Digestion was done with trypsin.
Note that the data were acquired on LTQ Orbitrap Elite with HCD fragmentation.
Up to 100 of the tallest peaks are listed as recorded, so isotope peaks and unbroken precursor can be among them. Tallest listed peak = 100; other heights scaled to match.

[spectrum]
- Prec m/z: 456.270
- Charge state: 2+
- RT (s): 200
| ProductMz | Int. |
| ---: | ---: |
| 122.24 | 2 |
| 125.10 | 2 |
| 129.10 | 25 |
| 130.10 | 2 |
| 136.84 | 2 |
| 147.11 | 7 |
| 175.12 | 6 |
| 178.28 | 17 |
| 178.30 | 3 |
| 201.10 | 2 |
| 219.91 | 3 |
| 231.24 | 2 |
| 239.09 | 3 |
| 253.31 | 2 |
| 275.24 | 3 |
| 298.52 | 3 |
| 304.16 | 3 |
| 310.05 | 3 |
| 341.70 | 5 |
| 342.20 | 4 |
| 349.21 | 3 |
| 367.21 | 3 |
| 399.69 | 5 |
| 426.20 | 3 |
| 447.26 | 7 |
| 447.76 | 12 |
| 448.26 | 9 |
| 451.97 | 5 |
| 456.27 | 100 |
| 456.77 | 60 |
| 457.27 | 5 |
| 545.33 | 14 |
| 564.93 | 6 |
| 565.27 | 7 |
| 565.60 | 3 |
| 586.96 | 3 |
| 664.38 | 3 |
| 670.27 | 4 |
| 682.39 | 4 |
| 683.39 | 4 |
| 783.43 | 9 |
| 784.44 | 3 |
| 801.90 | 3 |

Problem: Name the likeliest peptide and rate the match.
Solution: KTHPVTTK
Confidence: 99%

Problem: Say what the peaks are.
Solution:
| m/z | ion |
|---|---|
| 129.10 | y1-H2O |
| 130.10 | y1-H2O 13C |
| 147.11 | y1 |
| 341.70 | y6^2 |
| 342.20 | y6^2 13C |
| 349.21 | y3 |
| 367.21 | b3 |
| 447.26 | precursor-H2O^2 |
| 447.76 | precursor-NH3^2 |
| 448.26 | precursor-NH3^2 13C |
| 545.33 | y5 |
| 664.38 | b6 |
| 682.39 | y6 |
| 783.43 | y7 |
| 784.44 | y7 13C |

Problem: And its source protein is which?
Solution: L-lactate dehydrogenase (Ldhal6b, Q8BVP2), residues 319 to 326.

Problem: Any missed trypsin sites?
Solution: Uncut after K1; total 1.